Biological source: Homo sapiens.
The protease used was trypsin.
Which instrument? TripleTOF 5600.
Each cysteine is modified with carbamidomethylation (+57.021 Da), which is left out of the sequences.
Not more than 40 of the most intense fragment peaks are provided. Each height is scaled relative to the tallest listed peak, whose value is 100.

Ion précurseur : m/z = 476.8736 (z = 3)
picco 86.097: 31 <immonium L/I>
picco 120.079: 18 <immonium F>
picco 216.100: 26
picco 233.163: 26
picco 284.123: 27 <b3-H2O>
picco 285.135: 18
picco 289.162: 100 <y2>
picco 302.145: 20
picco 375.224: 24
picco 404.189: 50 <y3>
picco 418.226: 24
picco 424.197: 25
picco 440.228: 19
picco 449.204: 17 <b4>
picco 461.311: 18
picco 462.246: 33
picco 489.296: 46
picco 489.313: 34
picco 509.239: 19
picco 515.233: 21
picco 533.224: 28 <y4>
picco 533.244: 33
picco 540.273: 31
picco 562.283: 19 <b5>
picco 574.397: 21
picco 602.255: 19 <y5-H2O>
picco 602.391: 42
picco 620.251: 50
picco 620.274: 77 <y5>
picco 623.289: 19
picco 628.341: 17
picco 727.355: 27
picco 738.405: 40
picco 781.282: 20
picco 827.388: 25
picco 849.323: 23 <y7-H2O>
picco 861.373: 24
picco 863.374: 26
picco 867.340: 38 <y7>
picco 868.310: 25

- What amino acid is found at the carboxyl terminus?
  Arginine [R].

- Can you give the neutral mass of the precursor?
  Subtract 1.00728 from the m/z and multiply the result by 3: 1427.599 Da.

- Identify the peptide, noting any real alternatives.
  DSVFLSCSEDNR
Match confidence: 99%

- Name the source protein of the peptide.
  Methylosome protein WDR77 (WDR77, Q9BQA1), residues 180 to 191.

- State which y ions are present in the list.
  y2, y3, y4, y5 and y7.

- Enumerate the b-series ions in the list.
  b4 and b5.